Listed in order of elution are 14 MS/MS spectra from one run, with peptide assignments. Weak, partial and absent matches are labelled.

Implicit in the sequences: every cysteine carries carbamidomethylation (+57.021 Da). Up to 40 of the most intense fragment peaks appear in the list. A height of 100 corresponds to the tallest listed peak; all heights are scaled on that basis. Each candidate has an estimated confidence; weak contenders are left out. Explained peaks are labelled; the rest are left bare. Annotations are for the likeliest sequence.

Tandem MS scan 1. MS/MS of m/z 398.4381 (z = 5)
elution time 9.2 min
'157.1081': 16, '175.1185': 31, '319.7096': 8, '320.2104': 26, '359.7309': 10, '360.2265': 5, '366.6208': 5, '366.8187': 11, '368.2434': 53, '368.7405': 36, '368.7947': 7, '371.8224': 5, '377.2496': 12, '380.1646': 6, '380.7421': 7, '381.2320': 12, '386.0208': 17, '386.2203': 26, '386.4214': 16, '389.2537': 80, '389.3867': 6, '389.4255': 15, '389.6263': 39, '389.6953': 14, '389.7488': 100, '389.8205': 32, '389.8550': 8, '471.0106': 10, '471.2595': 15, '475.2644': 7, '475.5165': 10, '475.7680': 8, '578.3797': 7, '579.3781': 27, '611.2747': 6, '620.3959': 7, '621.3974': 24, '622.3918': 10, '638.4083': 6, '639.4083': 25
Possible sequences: unidentified
Neutral mass: 1987.154 Da

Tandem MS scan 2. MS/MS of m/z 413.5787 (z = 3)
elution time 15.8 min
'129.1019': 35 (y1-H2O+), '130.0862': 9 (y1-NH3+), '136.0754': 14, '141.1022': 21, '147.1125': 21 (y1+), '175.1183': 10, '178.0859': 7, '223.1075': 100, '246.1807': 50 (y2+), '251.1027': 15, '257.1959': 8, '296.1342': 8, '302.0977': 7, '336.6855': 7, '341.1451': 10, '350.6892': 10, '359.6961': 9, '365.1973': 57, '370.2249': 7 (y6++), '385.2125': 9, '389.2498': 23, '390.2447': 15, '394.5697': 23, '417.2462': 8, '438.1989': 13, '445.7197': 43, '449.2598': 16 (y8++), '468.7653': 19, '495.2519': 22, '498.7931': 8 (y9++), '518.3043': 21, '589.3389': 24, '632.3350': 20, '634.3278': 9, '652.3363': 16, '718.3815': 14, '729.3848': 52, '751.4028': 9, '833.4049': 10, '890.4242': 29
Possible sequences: {"K(gg)VSAHIKDVK": "85%"}
Formula: C54H95N17O16; Calculated monoisotopic mass: 1237.7143 Da; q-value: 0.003; Neutral mass: 1237.714 Da

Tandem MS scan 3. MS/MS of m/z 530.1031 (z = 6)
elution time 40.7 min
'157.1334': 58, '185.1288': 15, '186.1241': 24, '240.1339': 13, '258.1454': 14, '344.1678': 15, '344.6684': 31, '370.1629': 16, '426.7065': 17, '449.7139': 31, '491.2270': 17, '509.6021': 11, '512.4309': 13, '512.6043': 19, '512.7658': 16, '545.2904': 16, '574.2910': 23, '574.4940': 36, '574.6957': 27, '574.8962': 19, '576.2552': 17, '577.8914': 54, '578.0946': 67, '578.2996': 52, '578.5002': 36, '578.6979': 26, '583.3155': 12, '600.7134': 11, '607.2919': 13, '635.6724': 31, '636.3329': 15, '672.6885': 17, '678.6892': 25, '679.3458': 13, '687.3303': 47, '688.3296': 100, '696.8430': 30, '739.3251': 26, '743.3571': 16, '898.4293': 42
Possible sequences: unassigned
Neutral mass: 3174.575 Da

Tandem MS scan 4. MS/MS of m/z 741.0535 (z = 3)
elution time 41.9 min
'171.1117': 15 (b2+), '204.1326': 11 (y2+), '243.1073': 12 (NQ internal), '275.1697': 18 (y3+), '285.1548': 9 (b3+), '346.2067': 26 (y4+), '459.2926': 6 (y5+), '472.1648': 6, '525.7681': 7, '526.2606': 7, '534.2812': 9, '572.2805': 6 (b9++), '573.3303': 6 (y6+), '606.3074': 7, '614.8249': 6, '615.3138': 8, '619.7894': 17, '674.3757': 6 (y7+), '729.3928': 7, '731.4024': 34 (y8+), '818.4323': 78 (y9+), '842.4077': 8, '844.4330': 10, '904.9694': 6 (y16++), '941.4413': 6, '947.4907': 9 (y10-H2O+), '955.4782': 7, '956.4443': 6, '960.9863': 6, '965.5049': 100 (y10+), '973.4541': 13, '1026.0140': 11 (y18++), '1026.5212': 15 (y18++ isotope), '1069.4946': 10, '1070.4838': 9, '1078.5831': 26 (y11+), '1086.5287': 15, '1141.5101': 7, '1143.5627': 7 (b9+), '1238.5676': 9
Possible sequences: {"AVNQDK(gg)KNMLFSGTNIAAGK": "65%", "AVNQDKK(gg)NMLFSGTNIAAGK": "35%"}
The fragments leave the site open.
Neutral mass: 2220.139 Da

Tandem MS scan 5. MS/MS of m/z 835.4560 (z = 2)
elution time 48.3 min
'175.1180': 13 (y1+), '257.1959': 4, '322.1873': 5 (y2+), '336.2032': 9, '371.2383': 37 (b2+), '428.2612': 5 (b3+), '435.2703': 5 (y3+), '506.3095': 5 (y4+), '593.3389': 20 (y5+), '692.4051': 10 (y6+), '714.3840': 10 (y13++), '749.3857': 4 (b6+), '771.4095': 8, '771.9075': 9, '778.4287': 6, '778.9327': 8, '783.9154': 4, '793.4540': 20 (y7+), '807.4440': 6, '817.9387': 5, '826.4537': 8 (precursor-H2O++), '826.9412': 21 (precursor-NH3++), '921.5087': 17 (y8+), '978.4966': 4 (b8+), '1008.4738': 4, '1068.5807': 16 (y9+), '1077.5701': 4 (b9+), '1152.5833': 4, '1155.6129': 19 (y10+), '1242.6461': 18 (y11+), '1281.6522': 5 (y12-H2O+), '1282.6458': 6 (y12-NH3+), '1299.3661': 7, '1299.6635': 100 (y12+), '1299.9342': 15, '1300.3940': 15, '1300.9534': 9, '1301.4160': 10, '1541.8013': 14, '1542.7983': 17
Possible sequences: {"K(gg)KGSSFQTVSALFR": "75%", "KK(gg)GSSFQTVSALFR": "25%"}
The fragments leave the site open.
Neutral mass: 1668.897 Da

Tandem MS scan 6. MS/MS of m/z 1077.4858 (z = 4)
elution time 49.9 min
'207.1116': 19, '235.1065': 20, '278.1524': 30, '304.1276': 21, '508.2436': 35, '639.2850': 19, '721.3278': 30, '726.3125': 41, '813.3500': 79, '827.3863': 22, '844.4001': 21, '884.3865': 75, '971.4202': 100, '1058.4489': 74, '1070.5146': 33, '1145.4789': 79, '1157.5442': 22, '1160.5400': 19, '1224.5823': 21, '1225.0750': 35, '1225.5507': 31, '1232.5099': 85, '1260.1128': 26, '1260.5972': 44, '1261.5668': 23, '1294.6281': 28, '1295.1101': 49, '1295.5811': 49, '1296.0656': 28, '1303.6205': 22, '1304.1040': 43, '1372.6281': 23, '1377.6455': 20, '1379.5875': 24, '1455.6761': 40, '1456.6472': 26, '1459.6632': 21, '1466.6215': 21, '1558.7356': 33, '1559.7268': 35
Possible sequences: none found
Neutral mass: 4305.914 Da

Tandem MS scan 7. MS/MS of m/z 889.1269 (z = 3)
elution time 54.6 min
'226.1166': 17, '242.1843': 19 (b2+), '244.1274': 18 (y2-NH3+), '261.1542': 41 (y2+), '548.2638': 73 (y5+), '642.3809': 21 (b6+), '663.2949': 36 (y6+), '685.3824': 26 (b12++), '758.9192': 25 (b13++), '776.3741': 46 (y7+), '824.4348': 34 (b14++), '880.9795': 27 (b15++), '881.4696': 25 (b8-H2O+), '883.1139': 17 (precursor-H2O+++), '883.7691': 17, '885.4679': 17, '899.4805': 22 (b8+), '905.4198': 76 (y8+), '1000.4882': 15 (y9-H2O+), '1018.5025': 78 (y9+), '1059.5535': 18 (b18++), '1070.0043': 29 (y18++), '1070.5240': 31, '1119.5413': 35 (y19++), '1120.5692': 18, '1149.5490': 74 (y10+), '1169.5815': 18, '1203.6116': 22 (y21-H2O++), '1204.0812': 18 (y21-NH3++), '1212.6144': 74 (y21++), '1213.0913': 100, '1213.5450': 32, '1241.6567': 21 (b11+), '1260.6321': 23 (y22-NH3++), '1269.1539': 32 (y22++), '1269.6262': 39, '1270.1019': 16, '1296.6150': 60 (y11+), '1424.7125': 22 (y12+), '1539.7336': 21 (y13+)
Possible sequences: {"KLSVVDQEKVDKFMIELDGTENK": "99%"}
Formula: C116H193N29O40S; Calculated monoisotopic mass: 2664.3680 Da; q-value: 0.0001; Neutral mass: 2664.359 Da

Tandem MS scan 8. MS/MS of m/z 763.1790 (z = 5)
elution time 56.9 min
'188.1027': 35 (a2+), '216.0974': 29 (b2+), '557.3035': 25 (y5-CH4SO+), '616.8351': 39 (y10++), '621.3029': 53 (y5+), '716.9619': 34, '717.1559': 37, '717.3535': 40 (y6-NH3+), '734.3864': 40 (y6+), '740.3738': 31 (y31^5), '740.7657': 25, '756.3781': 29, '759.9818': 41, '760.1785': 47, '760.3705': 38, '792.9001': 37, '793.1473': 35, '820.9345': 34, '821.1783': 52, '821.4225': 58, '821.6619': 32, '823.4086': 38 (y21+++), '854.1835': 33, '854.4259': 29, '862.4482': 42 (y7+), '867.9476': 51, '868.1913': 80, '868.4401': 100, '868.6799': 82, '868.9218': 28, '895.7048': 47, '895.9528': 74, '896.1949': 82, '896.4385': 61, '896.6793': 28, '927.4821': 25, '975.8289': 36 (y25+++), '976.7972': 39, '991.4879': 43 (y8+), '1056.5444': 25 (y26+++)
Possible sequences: {"NTQGMLK(gg)DTQLHLDDALRGQDDLKEQLAM(ox)VER": "70%", "NTQGMLKDTQLHLDDALRGQDDLK(gg)EQLAM(ox)VER": "15%"}
The fragments leave the site open.
Neutral mass: 3810.859 Da

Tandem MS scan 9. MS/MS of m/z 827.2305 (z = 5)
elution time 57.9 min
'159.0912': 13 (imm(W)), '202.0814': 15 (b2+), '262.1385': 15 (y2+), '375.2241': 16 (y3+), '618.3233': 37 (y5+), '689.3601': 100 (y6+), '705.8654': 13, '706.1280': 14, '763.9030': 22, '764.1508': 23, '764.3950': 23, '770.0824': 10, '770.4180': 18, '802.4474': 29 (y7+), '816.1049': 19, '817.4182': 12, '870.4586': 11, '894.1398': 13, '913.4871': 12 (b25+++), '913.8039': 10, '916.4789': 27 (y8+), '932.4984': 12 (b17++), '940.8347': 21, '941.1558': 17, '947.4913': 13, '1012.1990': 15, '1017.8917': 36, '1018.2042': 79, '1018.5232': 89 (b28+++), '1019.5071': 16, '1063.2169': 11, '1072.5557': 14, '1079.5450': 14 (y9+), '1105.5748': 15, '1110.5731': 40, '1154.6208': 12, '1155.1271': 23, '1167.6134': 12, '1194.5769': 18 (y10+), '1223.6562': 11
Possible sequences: {"SNNFQKPKPTKGKAEAHFSLVHYAGTVDYNIAGWLDK": "90%"}
Formula: C189H283N51O54; Calculated monoisotopic mass: 4131.0966 Da; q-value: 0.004; Neutral mass: 4131.116 Da

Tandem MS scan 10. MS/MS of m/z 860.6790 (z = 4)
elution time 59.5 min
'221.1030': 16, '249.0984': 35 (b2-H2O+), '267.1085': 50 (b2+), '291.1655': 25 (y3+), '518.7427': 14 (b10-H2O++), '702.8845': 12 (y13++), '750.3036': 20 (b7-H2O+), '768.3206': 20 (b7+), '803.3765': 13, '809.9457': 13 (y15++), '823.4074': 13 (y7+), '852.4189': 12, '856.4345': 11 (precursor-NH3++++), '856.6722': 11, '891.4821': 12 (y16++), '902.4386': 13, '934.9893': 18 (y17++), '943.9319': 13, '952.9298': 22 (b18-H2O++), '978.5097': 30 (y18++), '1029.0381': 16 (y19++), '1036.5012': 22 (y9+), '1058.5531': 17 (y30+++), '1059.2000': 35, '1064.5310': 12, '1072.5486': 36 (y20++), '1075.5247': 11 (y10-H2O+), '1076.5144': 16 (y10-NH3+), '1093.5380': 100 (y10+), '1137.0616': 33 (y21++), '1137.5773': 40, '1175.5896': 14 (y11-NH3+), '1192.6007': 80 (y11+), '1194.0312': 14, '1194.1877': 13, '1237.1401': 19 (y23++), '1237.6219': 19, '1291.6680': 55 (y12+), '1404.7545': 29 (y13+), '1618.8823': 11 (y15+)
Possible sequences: {"EHGESLDKASIESTSSYTLLVVGNVNRFDSGK": "99%"}
Formula: C147H235N41O54; Calculated monoisotopic mass: 3438.6903 Da; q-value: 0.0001; Neutral mass: 3438.687 Da

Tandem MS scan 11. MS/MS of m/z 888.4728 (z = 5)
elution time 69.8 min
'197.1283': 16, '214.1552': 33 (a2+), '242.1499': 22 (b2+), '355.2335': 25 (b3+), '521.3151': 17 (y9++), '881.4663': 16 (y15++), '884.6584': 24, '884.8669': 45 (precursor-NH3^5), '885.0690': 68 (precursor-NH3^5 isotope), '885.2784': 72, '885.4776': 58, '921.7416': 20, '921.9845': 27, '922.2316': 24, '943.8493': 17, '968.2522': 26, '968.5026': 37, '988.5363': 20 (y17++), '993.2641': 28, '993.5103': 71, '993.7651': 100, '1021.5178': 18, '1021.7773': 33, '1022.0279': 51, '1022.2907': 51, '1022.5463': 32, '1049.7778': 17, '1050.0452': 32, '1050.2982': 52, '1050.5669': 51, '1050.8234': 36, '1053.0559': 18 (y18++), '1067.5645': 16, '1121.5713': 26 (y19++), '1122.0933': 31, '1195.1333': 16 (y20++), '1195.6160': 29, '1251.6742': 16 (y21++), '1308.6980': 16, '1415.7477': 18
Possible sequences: {"QLLLTADDRVNPCIGGVILFHETLYQKADDGRPFPQVIK selected as M+1": "45%", "QLLLTADDRVNPCIGGVILFHETLYEKADDGRPFPQVIK": "10%"}
More than one peptide fits the precursor and some of the fragments.
Neutral mass: 4437.328 Da (M+1 peak)

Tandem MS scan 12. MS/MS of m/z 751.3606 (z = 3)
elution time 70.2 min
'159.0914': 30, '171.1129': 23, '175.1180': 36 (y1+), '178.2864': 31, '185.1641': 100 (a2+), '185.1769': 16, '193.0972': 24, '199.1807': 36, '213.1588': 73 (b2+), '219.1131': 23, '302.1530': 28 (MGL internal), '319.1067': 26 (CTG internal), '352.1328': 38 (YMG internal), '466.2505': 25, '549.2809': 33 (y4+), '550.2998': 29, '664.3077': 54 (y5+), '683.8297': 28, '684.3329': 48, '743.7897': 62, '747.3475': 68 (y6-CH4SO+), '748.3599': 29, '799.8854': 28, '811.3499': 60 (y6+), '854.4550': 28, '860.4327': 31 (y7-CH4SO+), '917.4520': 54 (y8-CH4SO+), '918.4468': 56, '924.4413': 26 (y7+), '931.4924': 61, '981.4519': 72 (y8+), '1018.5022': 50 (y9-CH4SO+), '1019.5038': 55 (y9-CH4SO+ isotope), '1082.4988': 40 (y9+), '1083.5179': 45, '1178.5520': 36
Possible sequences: {"LVYMGLLGYCTGLM(ox)DNM(ox)LR": "90%"}
Formula: C97H158N24O29S4; Calculated monoisotopic mass: 2251.0509 Da; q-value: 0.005; Neutral mass: 2251.060 Da

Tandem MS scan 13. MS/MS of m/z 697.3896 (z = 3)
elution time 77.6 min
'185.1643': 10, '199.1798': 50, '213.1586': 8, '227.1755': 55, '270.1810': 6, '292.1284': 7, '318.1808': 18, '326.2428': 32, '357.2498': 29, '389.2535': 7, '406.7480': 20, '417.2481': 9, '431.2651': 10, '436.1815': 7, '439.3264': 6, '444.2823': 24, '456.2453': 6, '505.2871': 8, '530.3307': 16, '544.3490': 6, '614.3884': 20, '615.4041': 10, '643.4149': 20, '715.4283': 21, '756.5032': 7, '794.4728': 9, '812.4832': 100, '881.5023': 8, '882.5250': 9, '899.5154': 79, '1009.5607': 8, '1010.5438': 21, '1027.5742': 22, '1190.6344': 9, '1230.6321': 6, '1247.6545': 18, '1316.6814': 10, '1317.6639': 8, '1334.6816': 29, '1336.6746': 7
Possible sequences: unknown
Neutral mass: 2089.147 Da
A peptide near this m/z would explain some peaks: LIVIGFISGYQSPTGLSPIK (3+, m/z 697.40): 227.1755 b2+, 326.2428 b3+, 357.2498 y3+, 439.3264 b4+, 444.2823 y4+, 614.3884 y6+, 643.4149 b6+, 756.5032 b7+, 812.4832 y8+, 899.5154 y9+, 1027.5742 y10+, 1190.6344 y11+

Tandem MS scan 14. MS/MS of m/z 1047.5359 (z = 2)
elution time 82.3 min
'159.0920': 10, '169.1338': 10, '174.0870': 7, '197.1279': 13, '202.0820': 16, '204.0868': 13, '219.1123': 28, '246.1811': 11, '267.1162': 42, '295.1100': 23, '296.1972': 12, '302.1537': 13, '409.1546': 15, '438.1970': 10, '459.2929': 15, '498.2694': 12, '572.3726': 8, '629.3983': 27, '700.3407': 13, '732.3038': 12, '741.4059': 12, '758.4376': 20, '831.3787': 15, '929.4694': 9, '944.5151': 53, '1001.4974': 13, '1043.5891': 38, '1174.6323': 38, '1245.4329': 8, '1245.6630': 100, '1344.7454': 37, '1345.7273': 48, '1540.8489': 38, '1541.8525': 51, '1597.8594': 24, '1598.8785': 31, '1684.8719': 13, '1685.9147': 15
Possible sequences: no confident match
Neutral mass: 2093.057 Da
A peptide near this m/z would explain some peaks: YMNSGPVVAMVWEGLNVVK (2+, m/z 1047.03): 246.1811 y2+, 295.1100 b2+, 409.1546 b3+, 459.2929 y4+, 572.3726 y5+, 629.3983 y6+, 758.4376 y7+, 944.5151 y8+, 1043.5891 y9+, 1174.6323 y10+, 1245.6630 y11+, 1540.8489 y14+

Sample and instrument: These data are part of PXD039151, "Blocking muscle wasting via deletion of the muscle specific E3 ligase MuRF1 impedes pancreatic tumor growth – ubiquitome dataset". The origin of the sample is Mus musculus. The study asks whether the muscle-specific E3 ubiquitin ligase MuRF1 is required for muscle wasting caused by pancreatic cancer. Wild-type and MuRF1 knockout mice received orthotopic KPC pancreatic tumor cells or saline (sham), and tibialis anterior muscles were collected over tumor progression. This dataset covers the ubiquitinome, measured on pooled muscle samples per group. Conditions of this sample: material: tibialis anterior muscle (pooled); extract: diGly (K-ε-GG) ubiquitin remnant peptide enrichment. Proteins were proteolysed with trypsin. MS2 spectra: HCD, acquired on Orbitrap Fusion Lumos.